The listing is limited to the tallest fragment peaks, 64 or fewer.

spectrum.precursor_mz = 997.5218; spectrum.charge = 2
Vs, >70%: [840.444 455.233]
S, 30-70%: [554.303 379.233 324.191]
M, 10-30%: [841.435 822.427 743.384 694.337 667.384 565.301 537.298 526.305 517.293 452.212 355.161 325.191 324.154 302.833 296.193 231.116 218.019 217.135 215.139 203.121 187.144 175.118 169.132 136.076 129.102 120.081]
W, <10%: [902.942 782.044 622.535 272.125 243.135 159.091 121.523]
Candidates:
1) (pyro)-QLVMVLMENLPPEQLEK	fairly confident, 90%
Modifications: cyclisation to pyroglutamate on the N-terminus
Intensity explained: 66%
Backbone bonds with an ion: 7 of 16
Protein: Protein phosphatase CheZ (cheZ, B4EYP6)
Protein positions: 163-179
Organism: Proteus mirabilis
Precursor neutral mass: 1993.029 Da
Residues the ladder does not order: Q1-V3, M7-L10, P12-E13, Q14-K17
Peak labels: 517.293 y4+, 743.384 y6+, 840.444 y7+, 324.191 b3+, 455.233 b4+, 554.303 b5+, 667.384 b6+, 129.102 y1-H2O+, 822.427 y7-H2O+, 296.193 a3+, 526.305 a5+, 203.121 int VM-CO, 215.139 int LE-CO, 231.116 int VM, 243.135 int LE, 324.154 int PPE, 355.161 int PEQ, 452.212 int PPEQ, 565.301 int PPEQL, 694.337 int PPEQLE

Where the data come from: Species in the dataset: Candida albicans and Proteus mirabilis HI4320. Protease for the digest: trypsin. The instrument used was Q Exactive HF.